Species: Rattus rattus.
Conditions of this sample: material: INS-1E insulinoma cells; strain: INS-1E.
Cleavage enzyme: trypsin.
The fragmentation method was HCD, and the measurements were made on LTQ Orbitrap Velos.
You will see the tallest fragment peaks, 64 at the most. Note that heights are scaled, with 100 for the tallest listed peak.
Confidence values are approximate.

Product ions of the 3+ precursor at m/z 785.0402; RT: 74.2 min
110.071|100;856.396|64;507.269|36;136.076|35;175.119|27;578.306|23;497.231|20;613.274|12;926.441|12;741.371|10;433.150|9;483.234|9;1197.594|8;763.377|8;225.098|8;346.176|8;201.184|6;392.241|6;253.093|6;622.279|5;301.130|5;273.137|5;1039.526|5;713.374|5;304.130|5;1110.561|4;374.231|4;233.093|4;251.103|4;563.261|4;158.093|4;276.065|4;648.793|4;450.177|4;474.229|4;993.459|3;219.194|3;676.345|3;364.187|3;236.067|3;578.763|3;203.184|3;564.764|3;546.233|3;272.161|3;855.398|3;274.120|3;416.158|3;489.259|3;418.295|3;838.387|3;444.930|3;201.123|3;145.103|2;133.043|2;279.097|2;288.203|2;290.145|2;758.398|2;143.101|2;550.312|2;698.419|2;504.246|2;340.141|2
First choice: [iTRAQ8plex]-SDAYDHYSAIYSLLC[Carbamidomethyl]DR, 99%
Modifications: an iTRAQ 8-plex tag on the N-terminus and carbamidomethylation on C15
Calculated monoisotopic mass: 2352.0999 Da
Intensity explained: 88%
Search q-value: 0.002
Measured neutral mass: 2352.099 Da
Fragment ions: 175.12 (y(1)); 290.15 (y(2)); 450.18 (y(3)); 563.26 (y(4)); 676.35 (y(5)); 763.38 (y(6)); 926.44 (y(7)); 1039.53 (y(8)); 1110.56 (y(9)); 1197.59 (y(10)); 392.24 (b(1)); 507.27 (b(2)); 578.31 (b(3)); 741.37 (b(4)); 856.40 (b(5)); 993.46 (b(6)); 497.23 (b(6)²⁺); 578.76 (b(7)²⁺); 622.28 (b(8)²⁺); 158.09 (y(1)-NH3); 433.15 (y(3)-NH3); 546.23 (y(4)-NH3); 489.26 (b(2)-H2O); 838.39 (b(5)-H2O); 613.27 (b(8)-H2O²⁺); 648.79 (b(9)-H2O²⁺); 550.31 (a(3)); 713.37 (a(4)); 201.12 (int. SL); 225.10 (int. DH-CO); 233.09 (int. YS-H2O); 251.10 (int. YS); 253.09 (int. DH); 272.16 (int. SAI); 273.14 (int. HY-CO); 274.12 (int. LC[Carbamidomethyl]); 276.07 (int. C[Carbamidomethyl]D); 279.10 (int. YD); 301.13 (int. HY); 346.18 (int. IYS-H2O); 364.19 (int. IYS); 416.16 (int. YDH); 110.07 (imm H); 133.04 (imm C(cam)); 136.08 (imm Y)